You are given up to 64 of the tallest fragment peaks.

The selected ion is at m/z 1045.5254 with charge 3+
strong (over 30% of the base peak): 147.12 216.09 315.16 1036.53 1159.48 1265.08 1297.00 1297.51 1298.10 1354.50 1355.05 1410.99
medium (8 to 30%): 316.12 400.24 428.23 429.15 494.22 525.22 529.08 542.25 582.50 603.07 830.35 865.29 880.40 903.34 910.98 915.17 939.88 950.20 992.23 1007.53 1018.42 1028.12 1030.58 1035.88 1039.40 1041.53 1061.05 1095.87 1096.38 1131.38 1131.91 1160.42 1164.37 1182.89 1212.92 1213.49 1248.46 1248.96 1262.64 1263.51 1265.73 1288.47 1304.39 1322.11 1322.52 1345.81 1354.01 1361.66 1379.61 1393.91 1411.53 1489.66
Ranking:
1) TNVINPAYAAELGQVDNSLHM[Oxidation]GYSALEIK - probable
Mods: oxidation on M21
Formula: C137H216N36O46S
Explained intensity: 43%
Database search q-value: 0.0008
Neutral mass: 3133.554 Da
Order taken from the database: T1-N2, A10-L12, Q14-L19, H20-M21, G22-I28
Fragment assignments:
147.12,y(1)
880.40,y(8)
1164.37,y(10)
910.98,y(16)^2+
939.88,y(17)^2+
1096.38,y(20)^2+
1131.91,y(21)^2+
1212.92,y(22)^2+
1248.46,y(23)^2+
1297.51,y(24)^2+
865.29,y(24)^3+
1354.50,y(25)^2+
903.34,y(25)^3+
1410.99,y(26)^2+
216.09,b(2)
315.16,b(3)
428.23,b(4)
542.25,b(5)
525.22,b(5)-17
400.24,a(4)

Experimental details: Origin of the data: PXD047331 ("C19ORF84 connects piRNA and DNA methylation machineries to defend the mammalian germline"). Organism(s): Mus musculus. Peptides were produced with trypsin as the protease. Acquisition: HCD on Orbitrap Fusion Lumos. Fragment masses are of low resolution, good to about 0.5 m/z.